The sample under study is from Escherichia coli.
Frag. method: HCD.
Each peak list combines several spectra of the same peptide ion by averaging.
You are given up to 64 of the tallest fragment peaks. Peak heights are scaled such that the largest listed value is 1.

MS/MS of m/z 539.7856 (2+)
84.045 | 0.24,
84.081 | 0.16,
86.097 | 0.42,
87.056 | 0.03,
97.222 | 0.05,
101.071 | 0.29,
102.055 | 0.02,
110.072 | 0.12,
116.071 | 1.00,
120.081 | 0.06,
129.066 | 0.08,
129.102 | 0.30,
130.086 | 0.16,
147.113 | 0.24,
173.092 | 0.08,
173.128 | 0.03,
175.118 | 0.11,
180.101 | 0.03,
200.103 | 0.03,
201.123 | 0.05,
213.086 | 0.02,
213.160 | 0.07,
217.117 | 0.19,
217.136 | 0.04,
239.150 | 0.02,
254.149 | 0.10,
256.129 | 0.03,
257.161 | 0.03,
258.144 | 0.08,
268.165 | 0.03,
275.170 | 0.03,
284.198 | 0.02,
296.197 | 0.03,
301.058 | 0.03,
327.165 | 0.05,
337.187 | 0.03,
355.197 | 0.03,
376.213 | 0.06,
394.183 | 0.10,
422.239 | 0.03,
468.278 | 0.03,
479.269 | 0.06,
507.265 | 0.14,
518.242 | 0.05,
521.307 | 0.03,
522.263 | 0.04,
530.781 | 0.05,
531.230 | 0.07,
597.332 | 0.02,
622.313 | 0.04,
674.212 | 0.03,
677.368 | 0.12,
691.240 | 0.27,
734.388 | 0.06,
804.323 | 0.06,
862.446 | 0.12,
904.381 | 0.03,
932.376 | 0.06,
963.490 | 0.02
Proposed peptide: AQGHIVAGQTP
Probability: 0.99
PTMs: none | Calculated mass: 1077.5567 Da | Intensity explained: 54% | Cleavages seen: 7 of 10 | Protein match: PTS system N-acetylglucosamine-specific EIICBA component (nagE, P09323) | Residues: 632-642
Ions assigned: 84.05 imm Q-NH3; 86.10 imm L/I; 101.07 imm Q; 110.07 imm H; 116.07 y1+; 129.07 internal-AG; 200.10 b2+; 213.16 internal-IV; 217.12 y2+; 284.20 internal-IVA; 327.17 y3-H2O+; 394.18 b4+; 479.27 a5+; 507.27 b5+; 530.78 precursor-H2O++; 677.37 b7+; 734.39 b8+; 862.45 b9+; 963.49 b10+